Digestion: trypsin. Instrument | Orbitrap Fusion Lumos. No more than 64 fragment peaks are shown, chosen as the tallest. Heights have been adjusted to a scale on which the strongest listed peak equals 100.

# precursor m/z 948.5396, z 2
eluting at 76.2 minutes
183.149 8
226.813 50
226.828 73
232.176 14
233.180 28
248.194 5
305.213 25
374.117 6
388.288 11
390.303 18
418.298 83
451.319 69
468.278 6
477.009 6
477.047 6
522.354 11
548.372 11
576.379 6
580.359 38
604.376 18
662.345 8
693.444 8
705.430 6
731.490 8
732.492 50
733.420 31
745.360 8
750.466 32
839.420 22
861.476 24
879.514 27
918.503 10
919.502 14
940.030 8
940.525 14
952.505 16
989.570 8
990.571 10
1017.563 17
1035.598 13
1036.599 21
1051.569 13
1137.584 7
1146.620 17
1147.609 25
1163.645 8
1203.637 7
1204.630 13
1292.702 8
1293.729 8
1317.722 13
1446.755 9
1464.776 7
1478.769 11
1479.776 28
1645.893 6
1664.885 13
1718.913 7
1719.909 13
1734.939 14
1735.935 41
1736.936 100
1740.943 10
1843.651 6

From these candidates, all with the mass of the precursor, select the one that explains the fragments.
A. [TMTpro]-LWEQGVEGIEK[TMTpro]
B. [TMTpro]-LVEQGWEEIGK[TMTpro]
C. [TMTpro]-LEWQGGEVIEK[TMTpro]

Answer: A
Matches (b and y ions) = 17 for A, 7 for B and 11 for C.

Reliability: high, 99%
Interpreted peaks:
mz,ion
451.319,y1
580.359,y2
693.444,y3
750.466,y4
879.514,y5
1035.598,y7
1163.645,y8
1292.702,y9
1478.769,y10
418.298,b1
604.376,b2
733.420,b3
861.476,b4
918.503,b5
1017.563,b6
1146.620,b7
1203.637,b8
390.303,a1
576.379,a2
705.430,a3
989.570,a6
940.030,precursor-NH3²⁺
305.213,tag ion
940.525,precursor-NH3²⁺ M+1
990.571,a6 M+1